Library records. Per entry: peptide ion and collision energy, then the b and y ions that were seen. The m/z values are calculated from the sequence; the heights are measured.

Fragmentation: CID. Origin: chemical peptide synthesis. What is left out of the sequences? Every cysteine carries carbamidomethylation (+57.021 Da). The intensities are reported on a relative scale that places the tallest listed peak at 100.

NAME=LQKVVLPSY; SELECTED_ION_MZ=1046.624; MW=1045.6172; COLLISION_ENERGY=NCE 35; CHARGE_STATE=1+
|mass/charge|rel_int %|Annotation|
|:-:|:-:|:-:|
|366.166|3|y3|
|370.245|2|b3|
|469.313|10|b4|
|479.250|3|y4|
|568.382|14|b5|
|578.318|3|y5|
|677.387|1|y6|
|681.466|100|b6|
|778.519|3|b7|
|805.482|5|y7|
|865.551|8|b8|
|933.540|1|y8|

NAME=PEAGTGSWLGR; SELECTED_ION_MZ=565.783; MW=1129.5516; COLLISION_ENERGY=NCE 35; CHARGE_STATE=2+
|mass/charge|rel_int %|Annotation|
|:-:|:-:|:-:|
|175.119|1|y1|
|227.103|32|b2|
|232.140|8|y2|
|298.140|15|b3|
|338.182|1|y6++|
|345.224|7|y3|
|355.161|3|b4|
|388.706|1|y7++|
|417.217|1|y8++|
|452.735|1|y9++|
|456.209|5|b5|
|513.230|1|b6|
|517.257|1|y10++|
|531.304|9|y4|
|600.262|2|b7|
|618.336|9|y5|
|675.357|35|y6|
|776.405|13|y7|
|786.342|1|b8|
|833.426|37|y8|
|899.426|4|b9|
|904.464|100|y9|
|956.447|1|b10|
|1033.506|12|y10|

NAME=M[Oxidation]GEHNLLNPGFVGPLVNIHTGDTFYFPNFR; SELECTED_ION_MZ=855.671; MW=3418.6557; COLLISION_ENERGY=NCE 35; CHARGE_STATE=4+
|mass/charge|rel_int %|Annotation|
|:-:|:-:|:-:|
|267.145|1|y4++|
|322.187|2|y2|
|406.192|1|b7++|
|422.211|1|y6++|
|436.230|1|y3|
|463.213|2|b8++|
|471.166|1|b4|
|511.740|1|b9++|
|533.283|6|y4|
|538.928|1|y13+++|
|540.251|11|b10++|
|576.943|1|y14+++|
|585.209|1|b5|
|603.783|1|y9++|
|609.965|1|y15+++|
|613.785|32|b11++|
|647.660|1|y16+++|
|663.319|32|b12++|
|680.352|20|y5|
|691.830|33|b13++|
|699.018|3|y18+++|
|719.702|1|b20+++|
|732.041|6|y19+++|
|740.356|1|b14++|
|751.347|1|y12++|
|777.051|1|b22+++|
|781.064|4|y20+++|
|796.898|5|b15++|
|800.071|3|y21+++|
|810.734|1|b23+++|
|811.377|11|b7|
|832.422|30|y22+++|
|843.415|12|y6|
|846.432|6|b16++|
|859.757|1|b24+++|
|864.910|1|y14++|
|870.436|2|y23+++|
|903.454|1|b17++|
|908.131|3|y24+++|
|914.444|15|y15++|
|925.420|21|b8|
|945.825|1|y25+++|
|959.996|1|b18++|
|963.134|4|b26+++|
|983.840|1|y26+++|
|990.483|1|y7|
|995.485|2|b27+++|
|1019.513|69|y17++|
|1022.472|1|b9|
|1028.525|2|b19++|
|1029.526|1|y27+++|
|1033.499|1|b28+++|
|1048.023|100|y18++|
|1072.540|1|y28+++|
|1079.494|5|b10|
|1082.522|1|b29+++|
|1091.531|2|y8|
|1091.547|2|y29+++|
|1097.558|33|y19++|
|1107.560|1|b21++|
|1165.073|1|b22++|
|1171.092|5|y20++|
|1199.603|2|y21++|
|1226.562|3|b11|
|1248.129|4|y22++|
|1263.579|1|y10|
|1289.131|1|b24++|
|1325.631|1|b12|
|1361.693|1|y24++|
|1364.627|1|y11|
|1382.652|2|b13|
|1479.705|1|b14|
|1501.686|1|y12|
|1636.817|1|y29++|

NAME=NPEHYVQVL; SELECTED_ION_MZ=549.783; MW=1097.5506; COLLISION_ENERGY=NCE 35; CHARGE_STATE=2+
|mass/charge|rel_int %|Annotation|
|:-:|:-:|:-:|
|212.103|1|b2|
|231.170|9|y2|
|321.138|1|b5++|
|341.146|3|b3|
|359.229|6|y3|
|370.672|1|b6++|
|379.713|1|y6++|
|434.701|24|b7++|
|444.235|1|y7++|
|458.297|1|y4|
|478.204|1|b4|
|484.235|100|b8++|
|492.761|4|y8++|
|621.361|1|y5|
|641.268|1|b5|
|740.336|14|b6|
|758.420|1|y6|
|868.395|27|b7|
|887.462|1|y7|
|967.463|7|b8|

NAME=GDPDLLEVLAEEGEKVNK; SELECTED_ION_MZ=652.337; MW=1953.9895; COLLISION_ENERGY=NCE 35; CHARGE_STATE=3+
|mass/charge|rel_int %|Annotation|
|:-:|:-:|:-:|
|244.663|3|y4++|
|261.156|3|y2|
|270.108|1|b3|
|309.184|1|y5++|
|337.695|2|y6++|
|360.224|3|y3|
|385.135|2|b4|
|402.217|3|y7++|
|488.319|5|y4|
|498.219|24|b5|
|502.256|9|y9++|
|558.798|13|y10++|
|608.333|21|y11++|
|611.304|20|b6|
|617.362|13|y5|
|672.854|42|y12++|
|674.383|7|y6|
|729.396|100|y13++|
|740.346|13|b7|
|785.938|41|y14++|
|798.394|5|b15++|
|803.426|2|y7|
|839.415|5|b8|
|843.451|29|y15++|
|847.928|15|b16++|
|904.949|7|b17++|
|932.468|2|y8|
|949.491|2|y17++|
|952.499|4|b9|
|1003.505|1|y9|
|1023.536|1|b10|
|1116.589|1|y10|
|1152.578|1|b11|
|1215.658|1|y11|
|1281.621|1|b12|
|1467.685|1|b14|

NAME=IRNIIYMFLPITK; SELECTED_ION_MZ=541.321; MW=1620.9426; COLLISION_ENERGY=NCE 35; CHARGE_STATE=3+
|mass/charge|rel_int %|Annotation|
|:-:|:-:|:-:|
|181.126|1|y3++|
|248.160|3|y2|
|249.163|3|b4++|
|270.192|3|b2|
|286.194|3|y5++|
|305.705|18|b5++|
|359.729|16|y6++|
|361.245|1|y3|
|384.235|4|b3|
|387.237|31|b6++|
|425.249|40|y7++|
|452.757|62|b7++|
|458.297|68|y4|
|497.319|47|b4|
|506.780|53|y8++|
|526.292|71|b8++|
|563.322|1|y9++|
|571.381|42|y5|
|582.834|51|b9++|
|610.404|53|b5|
|619.865|2|y10++|
|631.360|1|b10++|
|687.902|4|b11++|
|718.450|100|y6|
|738.426|14|b12++|
|754.937|1|y12++|
|773.467|34|b6|
|849.490|29|y7|
|904.507|10|b7|
|1012.554|29|y8|
|1051.576|5|b8|
|1125.638|1|y9|
|1164.660|1|b9|

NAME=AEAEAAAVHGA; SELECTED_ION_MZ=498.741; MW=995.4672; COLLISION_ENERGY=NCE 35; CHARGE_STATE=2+
|mass/charge|rel_int %|Annotation|
|:-:|:-:|:-:|
|147.076|1|y2|
|201.087|44|b2|
|263.143|1|y6++|
|272.124|22|b3|
|284.135|51|y3|
|383.204|35|y4|
|398.701|17|y9++|
|401.167|22|b4|
|425.706|15|b9++|
|454.217|100|b10++|
|454.241|100|y5|
|463.222|11|y10++|
|472.204|28|b5|
|525.278|61|y6|
|543.241|34|b6|
|596.315|55|y7|
|614.278|21|b7|
|713.346|40|b8|
|725.358|29|y8|
|796.395|73|y9|
|850.405|7|b9|
|907.427|1|b10|
|925.437|1|y10|

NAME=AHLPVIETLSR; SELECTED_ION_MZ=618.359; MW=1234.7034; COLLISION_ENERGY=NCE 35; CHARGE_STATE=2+
|mass/charge|rel_int %|Annotation|
|:-:|:-:|:-:|
|175.119|1|y1|
|209.103|21|b2|
|262.151|1|y2|
|316.200|1|b6++|
|322.187|49|b3|
|375.235|1|y3|
|409.243|1|y7++|
|419.240|1|b4|
|431.245|1|b8++|
|457.769|1|y8++|
|476.283|2|y4|
|514.311|8|y9++|
|518.309|1|b5|
|531.303|1|b10++|
|582.840|3|y10++|
|605.325|2|y5|
|631.393|1|b6|
|718.409|2|y6|
|760.435|2|b7|
|817.478|1|y7|
|861.483|1|b8|
|914.531|100|y8|
|974.567|1|b9|
|1027.615|24|y9|
|1061.599|1|b10|

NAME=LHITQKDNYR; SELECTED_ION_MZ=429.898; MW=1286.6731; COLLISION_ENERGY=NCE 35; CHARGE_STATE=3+
|mass/charge|rel_int %|Annotation|
|:-:|:-:|:-:|
|126.079|1|b2++|
|169.595|1|y2++|
|175.119|2|y1|
|226.616|1|y3++|
|251.150|100|b2|
|284.130|2|y4++|
|297.174|1|b5++|
|338.182|5|y2|
|348.177|9|y5++|
|361.221|2|b6++|
|364.234|22|b3|
|412.206|12|y6++|
|418.735|41|b7++|
|452.225|17|y3|
|462.730|77|y7++|
|465.282|4|b4|
|475.756|1|b8++|
|557.288|1|b9++|
|567.252|35|y4|
|587.802|25|y9++|
|593.341|7|b5|
|695.347|11|y5|
|721.436|2|b6|
|823.406|4|y6|
|836.462|1|b7|
|924.453|2|y7|
|950.505|1|b8|
|1037.537|1|y8|

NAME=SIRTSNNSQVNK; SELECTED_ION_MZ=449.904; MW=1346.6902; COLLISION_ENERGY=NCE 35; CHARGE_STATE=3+
|mass/charge|rel_int %|Annotation|
|:-:|:-:|:-:|
|131.081|1|y2++|
|147.113|14|y1|
|179.116|1|b3++|
|201.123|13|b2|
|261.156|15|y2|
|273.156|3|b5++|
|288.161|11|y5++|
|330.177|13|b6++|
|345.182|12|y6++|
|357.224|14|b3|
|360.224|33|y3|
|387.199|23|b7++|
|402.204|43|y7++|
|430.715|63|b8++|
|458.272|6|b4|
|488.283|37|y4|
|494.744|19|b9++|
|496.244|10|y9++|
|544.278|29|b10++|
|545.304|18|b5|
|574.294|100|y10++|
|575.315|51|y5|
|601.300|43|b11++|
|630.836|5|y11++|
|659.347|23|b6|
|689.358|13|y6|
|773.390|7|b7|
|803.401|4|y7|
|860.422|1|b8|
|890.433|1|y8|
|988.481|1|b9|
|1087.549|1|b10|

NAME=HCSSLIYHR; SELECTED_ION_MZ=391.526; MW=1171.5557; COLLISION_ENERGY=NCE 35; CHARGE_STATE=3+
|mass/charge|rel_int %|Annotation|
|:-:|:-:|:-:|
|156.593|2|y2++|
|175.119|7|y1|
|193.068|1|b3++|
|236.584|2|b4++|
|238.124|22|y3++|
|293.126|2|b5++|
|294.666|22|y4++|
|298.097|5|b2|
|312.178|24|y2|
|349.668|3|b6++|
|351.208|3|y5++|
|385.129|16|b3|
|394.724|1|y6++|
|431.200|1|b7++|
|438.240|6|y7++|
|472.161|16|b4|
|475.241|100|y3|
|499.729|3|b8++|
|518.256|17|y8++|
|585.245|62|b5|
|588.325|20|y4|
|698.329|16|b6|
|701.409|1|y5|
|788.441|1|y6|
|861.392|2|b7|